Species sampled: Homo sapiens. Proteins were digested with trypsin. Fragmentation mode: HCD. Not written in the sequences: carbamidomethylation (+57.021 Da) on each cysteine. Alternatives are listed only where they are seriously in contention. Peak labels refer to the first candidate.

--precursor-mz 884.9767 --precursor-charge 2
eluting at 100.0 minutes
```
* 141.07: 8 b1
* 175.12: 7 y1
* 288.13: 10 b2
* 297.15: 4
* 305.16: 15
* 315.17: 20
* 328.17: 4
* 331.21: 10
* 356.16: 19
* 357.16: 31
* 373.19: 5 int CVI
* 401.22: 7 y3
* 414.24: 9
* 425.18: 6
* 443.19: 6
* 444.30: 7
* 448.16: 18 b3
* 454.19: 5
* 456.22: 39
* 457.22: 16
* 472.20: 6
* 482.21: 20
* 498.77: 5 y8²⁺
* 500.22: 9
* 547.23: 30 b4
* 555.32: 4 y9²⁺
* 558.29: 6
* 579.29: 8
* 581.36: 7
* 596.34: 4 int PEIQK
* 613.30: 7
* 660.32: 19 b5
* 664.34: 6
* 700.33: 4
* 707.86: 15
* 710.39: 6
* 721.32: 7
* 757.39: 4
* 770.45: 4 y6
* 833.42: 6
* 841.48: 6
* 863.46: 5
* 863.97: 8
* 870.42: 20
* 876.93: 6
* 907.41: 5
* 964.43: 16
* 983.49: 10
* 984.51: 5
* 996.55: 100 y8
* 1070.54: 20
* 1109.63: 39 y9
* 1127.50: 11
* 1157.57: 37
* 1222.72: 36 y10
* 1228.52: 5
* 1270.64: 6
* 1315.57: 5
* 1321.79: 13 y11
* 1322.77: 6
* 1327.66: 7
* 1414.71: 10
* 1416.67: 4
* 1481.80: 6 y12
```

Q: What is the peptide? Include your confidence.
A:
  (carb)-PFCVILPEIQKPER 99%

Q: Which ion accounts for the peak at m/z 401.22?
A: m/z 401.22 is labelled y3, which refers to the last 3 residues (PER), charge 1+.

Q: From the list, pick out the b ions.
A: b1, b2, b3, b4 and b5.

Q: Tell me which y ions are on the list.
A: y1, y3, y6, y8, y9, y10, y11 and y12.